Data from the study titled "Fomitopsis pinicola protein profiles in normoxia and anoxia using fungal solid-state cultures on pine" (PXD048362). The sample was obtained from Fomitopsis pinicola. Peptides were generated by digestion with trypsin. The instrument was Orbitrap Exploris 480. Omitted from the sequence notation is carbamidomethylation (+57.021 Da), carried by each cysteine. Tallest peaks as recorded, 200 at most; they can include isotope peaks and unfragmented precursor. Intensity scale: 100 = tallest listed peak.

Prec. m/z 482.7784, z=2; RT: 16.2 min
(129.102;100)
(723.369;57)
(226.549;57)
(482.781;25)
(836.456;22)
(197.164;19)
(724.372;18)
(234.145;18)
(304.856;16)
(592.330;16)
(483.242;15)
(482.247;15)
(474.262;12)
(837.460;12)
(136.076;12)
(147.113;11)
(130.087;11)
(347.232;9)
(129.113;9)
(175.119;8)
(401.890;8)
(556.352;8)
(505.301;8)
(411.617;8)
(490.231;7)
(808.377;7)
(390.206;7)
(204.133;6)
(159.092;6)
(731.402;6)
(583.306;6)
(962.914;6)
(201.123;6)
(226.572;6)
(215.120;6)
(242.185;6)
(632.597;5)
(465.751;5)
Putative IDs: {"KIMSSALSK": "99%"}
PTMs: none | Calculated mass: 963.5423 Da | Intensity explained: 58% | Cleavages seen: 7 of 8 | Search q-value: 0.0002 | Measured neutral mass: 963.542 Da | Order not shown by the fragments: S5-A6
Peak identities: y1+ at 147.11 | y2+ at 234.15 | y3+ at 347.23 | y5+ at 505.30 | y6+ at 592.33 | y7+ at 723.37 | y8+ at 836.46 | b2+ at 242.19 | b7+ at 731.40 | y1-H2O+ at 129.10 | y1-NH3+ at 130.09 | y4-NH3++ at 201.12 | precursor-NH3++ at 474.26 | precursor++ at 482.78 | y7+ 13C at 724.37 | y8+ 13C at 837.46